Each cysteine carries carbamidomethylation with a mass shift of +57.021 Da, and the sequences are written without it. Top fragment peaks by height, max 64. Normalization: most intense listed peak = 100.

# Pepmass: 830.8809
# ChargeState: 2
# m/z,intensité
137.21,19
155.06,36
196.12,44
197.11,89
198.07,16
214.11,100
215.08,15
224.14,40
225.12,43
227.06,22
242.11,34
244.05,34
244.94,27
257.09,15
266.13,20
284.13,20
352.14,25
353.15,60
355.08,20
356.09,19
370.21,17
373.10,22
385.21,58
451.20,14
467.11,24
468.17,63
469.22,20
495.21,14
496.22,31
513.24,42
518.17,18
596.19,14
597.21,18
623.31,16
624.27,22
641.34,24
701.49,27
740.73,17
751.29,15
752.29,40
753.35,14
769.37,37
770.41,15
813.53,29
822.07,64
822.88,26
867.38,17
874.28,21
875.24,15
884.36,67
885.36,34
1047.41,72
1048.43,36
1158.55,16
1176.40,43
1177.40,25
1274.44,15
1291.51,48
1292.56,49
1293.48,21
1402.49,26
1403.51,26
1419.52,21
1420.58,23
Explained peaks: 214.11 = a2, 1047.41 = y8, 884.36 = y7, 822.07 = p-H2O^2, 468.17 = b4-NH3, 353.15 = b3-NH3, 385.21 = y3, 1292.56 = y10 M+1, 1291.51 = y10, 1176.40 = y9, 225.12 = b2-NH3, 513.24 = y4, 224.14 = b2-H2O, 769.37 = y6, 1048.43 = y8 M+1, 155.06 = y1, 885.36 = y7 M+1, 242.11 = b2, 496.22 = y4-NH3, 1402.49 = y11-NH3, 1403.51 = y11-NH3 M+1, 1177.40 = y9 M+1, 352.14 = b3-H2O, 467.11 = b4-H2O, 641.34 = y5, 624.27 = y5-NH3, 874.28 = b7-H2O, 1419.52 = y11, 266.13 = y2-H2O, 284.13 = y2, 469.22 = b4-NH3 M+1, 597.21 = b5-NH3, 370.21 = b3, 867.38 = y7-NH3, 623.31 = y5-H2O, 1158.55 = y9-H2O, 1274.44 = y10-NH3, 751.29 = y6-H2O, 770.41 = y6 M+1, 875.24 = b7-H2O M+1, 596.19 = b5-H2O, 495.21 = y4-H2O
Sequence: QLQDEYDQQQTEK(+8)
Confidence in the match: confident, 99%
Lower-ranked matches: none in contention
Modifications: a heavy SILAC label on K13 | Chemical formula: C62[13C]6H105N17[15N]2O29 | Monoisotopic mass: 1659.7468 Da | Precursor error: +0.3 ppm | Protein match: Rabenosyn-5 (RBSN, Q9H1K0) | Protein's organism: Homo sapiens | Stretches of unproven order: Q1-L2

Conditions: Material from Homo sapiens was analysed. Instrument = Orbitrap Fusion. The fragment scans are low resolution (about ±0.5 m/z).